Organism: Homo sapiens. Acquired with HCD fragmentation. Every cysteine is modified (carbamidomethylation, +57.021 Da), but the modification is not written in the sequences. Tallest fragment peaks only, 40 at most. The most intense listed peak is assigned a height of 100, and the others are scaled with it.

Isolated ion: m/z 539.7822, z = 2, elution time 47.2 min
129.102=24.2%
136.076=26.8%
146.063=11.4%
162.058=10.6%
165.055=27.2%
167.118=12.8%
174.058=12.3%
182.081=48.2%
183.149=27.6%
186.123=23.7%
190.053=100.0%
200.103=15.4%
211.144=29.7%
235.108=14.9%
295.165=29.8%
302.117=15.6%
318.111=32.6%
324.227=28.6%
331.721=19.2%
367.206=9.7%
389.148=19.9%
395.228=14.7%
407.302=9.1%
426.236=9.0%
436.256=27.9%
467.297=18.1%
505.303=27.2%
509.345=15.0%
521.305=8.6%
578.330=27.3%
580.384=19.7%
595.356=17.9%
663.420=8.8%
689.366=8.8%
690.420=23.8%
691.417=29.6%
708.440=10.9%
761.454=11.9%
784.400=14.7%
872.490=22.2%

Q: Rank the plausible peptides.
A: [Acetyl]-M[Oxidation]QAGKPILY (very high)

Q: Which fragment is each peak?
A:
182.081,y1 +Y
295.165,y2 +L
505.303,y4 +PI
690.420,y6 +GK
761.454,y7 +A
190.053,b1 +[Acetyl]-M[Oxidation]
318.111,b2 +Q
389.148,b3 +A
784.400,b7
872.490,y8-NH3
162.058,a1
183.149,internal PI-CO
186.123,internal GK
200.103,internal QA
211.144,internal PI
324.227,internal PIL
136.076,imm. Y

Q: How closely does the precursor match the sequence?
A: By calculation the m/z is 539.7837, which means an error of -2.8 ppm.

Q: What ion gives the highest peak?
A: The peak at m/z 190.053 comes from b1, that is, the first residue (M), charge 1+.

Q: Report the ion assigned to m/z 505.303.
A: The signal at m/z 505.303 corresponds to y4, namely the last 4 residues (PILY), charge 1+.